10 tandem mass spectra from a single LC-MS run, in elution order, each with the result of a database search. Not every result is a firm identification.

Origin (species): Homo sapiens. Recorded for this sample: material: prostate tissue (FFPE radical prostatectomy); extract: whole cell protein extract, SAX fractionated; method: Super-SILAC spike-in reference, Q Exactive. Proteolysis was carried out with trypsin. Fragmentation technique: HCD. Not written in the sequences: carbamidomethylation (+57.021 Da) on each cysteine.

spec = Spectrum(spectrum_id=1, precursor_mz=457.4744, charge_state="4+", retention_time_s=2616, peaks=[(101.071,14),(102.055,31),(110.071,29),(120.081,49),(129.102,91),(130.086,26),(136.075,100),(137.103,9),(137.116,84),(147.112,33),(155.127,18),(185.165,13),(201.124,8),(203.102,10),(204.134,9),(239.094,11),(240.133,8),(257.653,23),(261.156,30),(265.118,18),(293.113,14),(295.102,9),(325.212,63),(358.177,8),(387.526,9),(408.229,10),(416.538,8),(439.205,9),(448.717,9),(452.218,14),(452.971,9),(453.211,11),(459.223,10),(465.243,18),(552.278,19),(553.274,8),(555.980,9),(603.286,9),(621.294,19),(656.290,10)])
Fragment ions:
mz,ion
147.112,y(1)
204.134,y(2)
261.156,y(3)
408.229,y(4)
465.243,y(5)
552.278,y(6)
129.102,y(1)-H2O
130.086,y(1)-NH3
621.294,y(7)-H2O
203.102,a(2)
452.971,prec-H2O++++
453.211,prec-NH3++++
101.071,immonium Q
102.055,immonium E
110.071,immonium H
120.081,immonium F
136.075,immonium Y
Interpretation: TEKHASQKDYSSGFGGK
Certainty: fairly high
Modified residues: none; Formula: C78H119N23O28; Monoisotopic mass: 1825.8595 Da; Taxon: Homo sapiens

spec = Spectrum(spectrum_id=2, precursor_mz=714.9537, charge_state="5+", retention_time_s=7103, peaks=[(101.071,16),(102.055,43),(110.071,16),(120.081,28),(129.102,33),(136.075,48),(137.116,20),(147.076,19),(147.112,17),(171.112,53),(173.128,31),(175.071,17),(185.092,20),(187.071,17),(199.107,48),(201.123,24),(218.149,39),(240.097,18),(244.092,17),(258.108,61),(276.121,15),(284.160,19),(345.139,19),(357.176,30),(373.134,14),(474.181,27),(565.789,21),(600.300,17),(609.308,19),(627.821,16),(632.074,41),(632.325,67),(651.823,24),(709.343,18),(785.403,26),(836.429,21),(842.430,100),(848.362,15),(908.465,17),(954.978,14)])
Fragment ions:
mz,ion
147.112,y(1)
218.149,y(2)
651.823,y(11)++
785.403,y(14)++
954.978,y(17)++
842.430,y(23)+++
908.465,y(25)+++
175.071,b(2)
276.121,b(3)
848.362,b(9)
129.102,y(1)-H2O
201.123,y(2)-NH3
258.108,b(3)-H2O
357.176,b(4)-H2O
147.076,a(2)
171.112,internal-VA
185.092,internal-PS
187.071,internal-GE
199.107,internal-PT
244.092,internal-GGE
284.160,internal-PSV
345.139,internal-TGGE
373.134,internal-GGEE
102.055,immonium E
110.071,immonium H
136.075,immonium Y
Interpretation: SSTVTGGEEPTPSVAYVHTTPGLPSGWEERKDAK
Certainty: fairly high
Modified residues: none; Formula: C155H240N42O55; Monoisotopic mass: 3569.7274 Da; Taxon: Homo sapiens

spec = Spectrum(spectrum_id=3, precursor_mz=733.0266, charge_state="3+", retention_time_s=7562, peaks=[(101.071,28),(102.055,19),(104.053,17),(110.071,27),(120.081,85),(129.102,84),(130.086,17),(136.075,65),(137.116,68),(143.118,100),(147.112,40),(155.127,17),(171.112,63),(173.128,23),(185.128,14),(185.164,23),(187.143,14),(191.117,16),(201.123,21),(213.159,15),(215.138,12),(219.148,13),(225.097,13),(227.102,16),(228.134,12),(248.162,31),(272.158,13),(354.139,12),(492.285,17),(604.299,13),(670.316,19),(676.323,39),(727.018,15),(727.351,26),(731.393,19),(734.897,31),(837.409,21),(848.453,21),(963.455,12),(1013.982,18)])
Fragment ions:
mz,ion
147.112,y(1)
248.162,y(2)
492.285,y(4)
848.453,y(8)
837.409,y(15)++
963.455,y(17)++
1013.982,y(18)++
676.323,y(18)+++
171.112,b(2)
272.158,b(3)
129.102,y(1)-H2O
130.086,y(1)-NH3
143.118,a(2)
727.018,prec-H2O+++
727.351,prec-NH3+++
173.128,internal-VT-CO
185.128,internal-AL
187.143,internal-LT-CO
201.123,internal-VT
215.138,internal-LT
225.097,internal-HS
354.139,internal-TN[+0.9840]H
104.053,immonium M
110.071,immonium H
136.075,immonium Y
Interpretation: AVTN[+0.9840]HSVYCSTKGALDMLTK
Certainty: fairly high
Modified residues: deamidation on N4; Formula: C93H153N25O32S2; Monoisotopic mass: 2196.0555 Da; Taxon: Homo sapiens

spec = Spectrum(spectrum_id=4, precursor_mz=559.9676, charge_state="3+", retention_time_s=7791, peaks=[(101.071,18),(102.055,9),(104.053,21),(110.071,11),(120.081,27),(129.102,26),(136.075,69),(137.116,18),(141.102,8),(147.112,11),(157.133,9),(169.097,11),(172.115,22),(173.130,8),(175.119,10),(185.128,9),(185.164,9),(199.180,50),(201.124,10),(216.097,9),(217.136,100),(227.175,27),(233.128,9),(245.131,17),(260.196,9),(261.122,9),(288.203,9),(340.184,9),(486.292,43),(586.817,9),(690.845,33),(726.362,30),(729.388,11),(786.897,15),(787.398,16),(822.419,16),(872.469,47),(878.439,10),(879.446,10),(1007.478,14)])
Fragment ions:
mz,ion
175.119,y(1)
288.203,y(2)
878.439,y(7)
1007.478,y(8)
690.845,y(11)++
726.362,y(12)++
227.175,b(2)
729.388,y(6)-H2O
199.180,a(2)
102.055,immonium E
104.053,immonium M
136.075,immonium Y
879.446,y(7) 13C
Interpretation: ILAPYLEMKDSEIR
Certainty: fairly high
Modified residues: none; Formula: C75H124N18O23S; Monoisotopic mass: 1676.8807 Da; Taxon: Homo sapiens

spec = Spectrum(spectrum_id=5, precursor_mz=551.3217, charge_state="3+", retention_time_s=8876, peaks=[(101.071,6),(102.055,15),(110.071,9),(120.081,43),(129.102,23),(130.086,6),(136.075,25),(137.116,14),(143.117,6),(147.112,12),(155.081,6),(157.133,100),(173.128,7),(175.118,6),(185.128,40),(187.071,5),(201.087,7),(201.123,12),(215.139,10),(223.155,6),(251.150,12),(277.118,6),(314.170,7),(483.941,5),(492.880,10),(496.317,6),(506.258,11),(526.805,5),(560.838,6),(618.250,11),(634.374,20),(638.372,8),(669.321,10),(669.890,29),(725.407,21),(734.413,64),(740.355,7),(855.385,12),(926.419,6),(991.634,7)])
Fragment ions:
mz,ion
147.112,y(1)
991.634,y(9)
496.317,y(9)++
560.838,y(10)++
634.374,y(11)++
669.890,y(12)++
734.413,y(13)++
185.128,b(2)
314.170,b(3)
129.102,y(1)-H2O
130.086,y(1)-NH3
725.407,y(13)-H2O++
157.133,a(2)
201.087,internal-EA
277.118,internal-FE
506.258,internal-ETFK
102.055,immonium E
120.081,immonium F
Interpretation: ALEAFETFKKGLGLK
Certainty: fairly high
Modified residues: none; Formula: C78H126N18O21; Monoisotopic mass: 1650.9345 Da; Taxon: Homo sapiens

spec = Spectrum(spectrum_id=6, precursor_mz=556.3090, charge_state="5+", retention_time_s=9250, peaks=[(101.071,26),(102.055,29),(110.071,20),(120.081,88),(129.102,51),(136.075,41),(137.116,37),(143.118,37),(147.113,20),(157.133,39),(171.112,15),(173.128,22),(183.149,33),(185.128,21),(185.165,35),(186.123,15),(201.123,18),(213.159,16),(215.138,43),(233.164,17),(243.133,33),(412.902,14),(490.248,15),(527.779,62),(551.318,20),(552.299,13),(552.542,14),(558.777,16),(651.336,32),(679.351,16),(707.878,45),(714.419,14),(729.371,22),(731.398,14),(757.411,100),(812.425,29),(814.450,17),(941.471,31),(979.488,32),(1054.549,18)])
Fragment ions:
mz,ion
147.113,y(1)
979.488,y(8)
490.248,y(8)++
558.777,y(9)++
651.336,y(11)++
707.878,y(12)++
757.411,y(13)++
243.133,b(2)
1054.549,b(9)
527.779,b(9)++
129.102,y(1)-H2O
215.138,a(2)
143.118,internal-LG-CO
171.112,internal-LG
185.165,internal-IV-CO
186.123,internal-GK
213.159,internal-IV
102.055,immonium E
110.071,immonium H
120.081,immonium F
Interpretation: IEEIRLEGNPIVLGKHPN[+0.9840]SFICLK
Certainty: fairly high
Modified residues: deamidation on N18; Formula: C125H205N33O36S; Monoisotopic mass: 2776.4946 Da; Taxon: Homo sapiens

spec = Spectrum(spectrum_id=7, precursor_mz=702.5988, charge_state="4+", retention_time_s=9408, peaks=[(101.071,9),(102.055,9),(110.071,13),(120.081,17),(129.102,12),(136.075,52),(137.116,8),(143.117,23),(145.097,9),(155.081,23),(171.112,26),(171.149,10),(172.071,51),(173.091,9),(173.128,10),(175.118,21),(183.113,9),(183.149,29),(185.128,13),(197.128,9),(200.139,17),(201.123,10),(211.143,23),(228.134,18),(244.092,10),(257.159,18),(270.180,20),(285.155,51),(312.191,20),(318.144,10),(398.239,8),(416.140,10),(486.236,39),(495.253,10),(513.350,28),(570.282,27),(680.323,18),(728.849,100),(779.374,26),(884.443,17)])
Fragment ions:
mz,ion
175.118,y(1)
486.236,y(7)++
570.282,y(9)++
680.323,y(11)++
728.849,y(12)++
779.374,y(13)++
884.443,y(15)++
172.071,b(2)
285.155,b(3)
398.239,b(4)
495.253,b(5)-NH3
257.159,a(3)
155.081,internal-PG
183.149,internal-PL-CO
200.139,internal-NI-CO
211.143,internal-PL
228.134,internal-NI
244.092,internal-NE
312.191,internal-PLT
318.144,internal-PGY
102.055,immonium E
136.075,immonium Y
Interpretation: GNILNLN[+0.9840]GAGDPLTPGYPANEYAYRR
Certainty: medium
Competing matches: GNILN[+0.9840]LNGAGDPLTPGYPANEYAYRR, very low
Localization is not certain.
Taxon: Homo sapiens

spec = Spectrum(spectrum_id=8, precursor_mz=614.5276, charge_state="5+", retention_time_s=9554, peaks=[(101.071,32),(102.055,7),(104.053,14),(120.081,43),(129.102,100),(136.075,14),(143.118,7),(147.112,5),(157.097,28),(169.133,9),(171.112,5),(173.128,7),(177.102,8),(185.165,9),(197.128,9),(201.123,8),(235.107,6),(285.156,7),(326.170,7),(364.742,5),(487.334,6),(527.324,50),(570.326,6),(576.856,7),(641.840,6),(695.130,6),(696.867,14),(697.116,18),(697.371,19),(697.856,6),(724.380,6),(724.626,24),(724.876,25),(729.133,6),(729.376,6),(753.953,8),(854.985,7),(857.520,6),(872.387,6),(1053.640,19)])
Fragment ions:
mz,ion
487.334,y(4)
364.742,y(6)++
857.520,y(7)
1053.640,y(9)
527.324,y(9)++
576.856,y(10)++
753.953,y(14)++
157.097,b(2)
285.156,b(3)
129.102,a(2)
143.118,internal-AV-CO
169.133,internal-VP-CO
171.112,internal-AV
197.128,internal-VP
326.170,internal-PVE
101.071,immonium Q
102.055,immonium E
120.081,immonium F
136.075,immonium Y
Interpretation: GVQGFQDYIEKHCPSAVVPVELQKLAR
Certainty: fairly high
Modified residues: only the fixed ones; Formula: C137H218N38O40S; Monoisotopic mass: 3067.5913 Da; Taxon: Homo sapiens

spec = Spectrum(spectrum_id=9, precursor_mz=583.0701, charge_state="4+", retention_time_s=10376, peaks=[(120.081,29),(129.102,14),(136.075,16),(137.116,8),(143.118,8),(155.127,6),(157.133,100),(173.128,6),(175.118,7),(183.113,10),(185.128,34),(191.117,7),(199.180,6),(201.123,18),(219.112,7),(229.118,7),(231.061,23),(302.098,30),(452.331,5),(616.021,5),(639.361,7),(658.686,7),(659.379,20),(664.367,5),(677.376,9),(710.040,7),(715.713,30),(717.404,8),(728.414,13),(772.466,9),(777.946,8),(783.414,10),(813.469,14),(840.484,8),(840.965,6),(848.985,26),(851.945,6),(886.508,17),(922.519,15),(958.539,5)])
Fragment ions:
mz,ion
175.118,y(1)
659.379,y(5)
772.466,y(6)
886.508,y(7)
664.367,y(11)++
728.414,y(12)++
777.946,y(13)++
813.469,y(14)++
848.985,y(15)++
922.519,y(16)++
677.376,y(18)+++
715.713,y(19)+++
185.128,b(2)
157.133,a(2)
191.117,internal-AF-CO
201.123,internal-LD-CO
219.112,internal-AF
229.118,internal-LD
231.061,internal-DD
302.098,internal-DDA
120.081,immonium F
Interpretation: ALDDAFAAVKDINVNINELKR
Certainty: high
Modified residues: none; Formula: C102H169N29O33; Monoisotopic mass: 2328.2438 Da; Taxon: Homo sapiens

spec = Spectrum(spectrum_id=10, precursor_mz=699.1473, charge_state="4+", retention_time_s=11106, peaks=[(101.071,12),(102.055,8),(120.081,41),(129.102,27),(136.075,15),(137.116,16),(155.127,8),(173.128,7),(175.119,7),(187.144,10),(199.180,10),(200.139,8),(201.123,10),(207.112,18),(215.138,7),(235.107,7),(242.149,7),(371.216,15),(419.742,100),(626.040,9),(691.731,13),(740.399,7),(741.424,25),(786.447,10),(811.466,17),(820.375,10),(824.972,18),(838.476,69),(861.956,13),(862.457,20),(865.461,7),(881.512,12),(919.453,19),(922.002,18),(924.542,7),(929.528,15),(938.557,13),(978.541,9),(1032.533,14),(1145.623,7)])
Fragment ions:
mz,ion
175.119,y(1)
741.424,y(6)
371.216,y(6)++
838.476,y(7)
419.742,y(7)++
824.972,y(15)++
881.512,y(16)++
820.375,b(8)
919.453,b(9)
1032.533,b(10)
1145.623,b(11)
865.461,b(17)++
922.002,b(18)++
978.541,b(19)++
101.071,immonium Q
102.055,immonium E
120.081,immonium F
Interpretation: AAFGKESEVLIGNLGDKLIPPQDILR
Certainty: fairly high
Modified residues: none; Formula: C126H209N33O38; Monoisotopic mass: 2792.5436 Da; Taxon: Homo sapiens